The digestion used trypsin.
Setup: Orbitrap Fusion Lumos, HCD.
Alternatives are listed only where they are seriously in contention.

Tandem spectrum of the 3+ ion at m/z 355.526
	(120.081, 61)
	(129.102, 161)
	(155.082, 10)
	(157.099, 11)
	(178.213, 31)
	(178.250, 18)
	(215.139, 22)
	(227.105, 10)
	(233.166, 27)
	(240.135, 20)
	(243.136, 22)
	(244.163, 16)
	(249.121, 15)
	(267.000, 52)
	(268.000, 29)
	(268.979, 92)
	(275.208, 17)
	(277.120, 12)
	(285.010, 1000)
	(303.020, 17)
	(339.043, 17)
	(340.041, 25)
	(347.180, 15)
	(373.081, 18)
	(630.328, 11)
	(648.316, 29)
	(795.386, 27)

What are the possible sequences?
GVLFEDEKK
Reliability: firm

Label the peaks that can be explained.
imm. F 120.081
a(2) 129.102
b(2) 157.099
y(2) 275.208
y(5) 648.316
y(6) 795.386

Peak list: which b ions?
b2.

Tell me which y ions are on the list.
y2, y5 and y6.

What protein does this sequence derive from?
Uncharacterized protein (I4F81_011311, A0ACC3CG33, Pyropia yezoensis), residues 267 to 275.

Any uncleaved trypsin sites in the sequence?
1 altogether: after K8.